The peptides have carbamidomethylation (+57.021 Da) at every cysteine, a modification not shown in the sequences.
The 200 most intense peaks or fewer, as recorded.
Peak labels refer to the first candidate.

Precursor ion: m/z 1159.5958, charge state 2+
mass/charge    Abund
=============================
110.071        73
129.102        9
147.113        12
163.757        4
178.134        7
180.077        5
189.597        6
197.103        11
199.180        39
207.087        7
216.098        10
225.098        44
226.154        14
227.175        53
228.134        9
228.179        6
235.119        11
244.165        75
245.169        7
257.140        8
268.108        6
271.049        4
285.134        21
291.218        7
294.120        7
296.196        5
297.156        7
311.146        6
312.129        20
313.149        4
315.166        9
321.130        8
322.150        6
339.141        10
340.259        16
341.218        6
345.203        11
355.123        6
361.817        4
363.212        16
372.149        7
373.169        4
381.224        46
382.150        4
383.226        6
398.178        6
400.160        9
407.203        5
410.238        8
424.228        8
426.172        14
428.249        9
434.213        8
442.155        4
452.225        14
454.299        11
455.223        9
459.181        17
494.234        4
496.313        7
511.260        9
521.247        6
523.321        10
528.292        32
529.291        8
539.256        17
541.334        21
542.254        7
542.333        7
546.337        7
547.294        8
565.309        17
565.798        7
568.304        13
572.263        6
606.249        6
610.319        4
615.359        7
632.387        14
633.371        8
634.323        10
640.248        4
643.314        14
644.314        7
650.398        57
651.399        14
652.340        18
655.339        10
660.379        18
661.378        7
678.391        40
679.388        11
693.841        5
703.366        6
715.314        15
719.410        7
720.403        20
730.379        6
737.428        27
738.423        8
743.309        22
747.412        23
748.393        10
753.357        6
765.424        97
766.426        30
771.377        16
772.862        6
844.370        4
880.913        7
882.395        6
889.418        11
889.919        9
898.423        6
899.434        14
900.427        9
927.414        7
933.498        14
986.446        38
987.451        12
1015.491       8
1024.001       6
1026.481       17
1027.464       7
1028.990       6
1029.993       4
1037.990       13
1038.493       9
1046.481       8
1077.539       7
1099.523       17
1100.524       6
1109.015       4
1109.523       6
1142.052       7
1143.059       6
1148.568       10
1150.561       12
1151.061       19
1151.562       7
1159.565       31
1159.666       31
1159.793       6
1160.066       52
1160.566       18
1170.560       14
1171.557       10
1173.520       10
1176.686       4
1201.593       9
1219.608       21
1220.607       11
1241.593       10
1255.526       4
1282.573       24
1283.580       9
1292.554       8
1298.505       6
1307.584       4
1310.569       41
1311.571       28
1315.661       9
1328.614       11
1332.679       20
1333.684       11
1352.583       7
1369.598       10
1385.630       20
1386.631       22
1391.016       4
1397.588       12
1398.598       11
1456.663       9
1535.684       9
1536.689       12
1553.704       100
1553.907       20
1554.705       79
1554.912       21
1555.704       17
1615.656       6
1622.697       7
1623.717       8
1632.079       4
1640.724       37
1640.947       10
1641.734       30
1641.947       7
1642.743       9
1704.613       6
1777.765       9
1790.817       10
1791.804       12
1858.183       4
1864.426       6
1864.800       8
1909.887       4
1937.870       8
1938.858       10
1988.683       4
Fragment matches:
147.11: y1 +K
244.17: y2 +P
381.22: y3 +H
528.29: y4 +F
643.31: y5 +D
771.38: y6 +Q
899.43: y7 +Q
227.18: b2 +II
340.26: b3 +L
454.30: b4 +N
541.33: b5 +S
678.39: b6 +H
765.42: b7 +S
610.32: b13++
129.10: y1-H2O
226.15: y2-H2O
363.21: y3-H2O
511.26: y4-NH3
880.91: y17-NH3++
1037.99: y20-NH3++
523.32: b5-H2O
660.38: b6-H2O
747.41: b7-H2O
748.39: b7-NH3
565.80: b12-H2O++
1077.54: b21-H2O++
199.18: a2
650.40: a6
737.43: a7
216.10: AGS internal
294.12: SHS-H2O internal
297.16: LNS-H2O internal
312.13: SHS internal
313.15: SPAG internal
315.17: LNS internal
321.13: NSH-H2O internal
322.15: HSP internal
339.14: NSH internal
341.22: ILN internal
372.15: QQD internal
400.16: DFH internal
426.17: NSHS internal
428.25: ILNS internal
452.23: LNSH internal
455.22: PAGSAA internal
459.18: SQQD internal
110.07: imm. H
228.18: b2 isotope
245.17: y2 isotope
529.29: y4 isotope
542.33: b5 isotope
644.31: y5 isotope
651.40: a6 isotope
661.38: b6-H2O isotope
766.43: b7 isotope
1038.49: y20-NH3++ isotope
Best hit: IILNSHSPAGSAAISQQDFHPK
Chance of being right: 0.99
Other contenders: none close
Elemental formula: C102H160N30O32
Matched intensity: 38%
Protein match: Ubiquitin carboxyl-terminal hydrolase 24 (USP24, Q9UPU5)
Organism: Homo sapiens
Precursor neutral mass: 2317.177 Da
Stretches of unproven order: P8-A13, I14-S15

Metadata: Species sampled: Homo sapiens. The peptides result from digestion with trypsin. Fragmentation = HCD.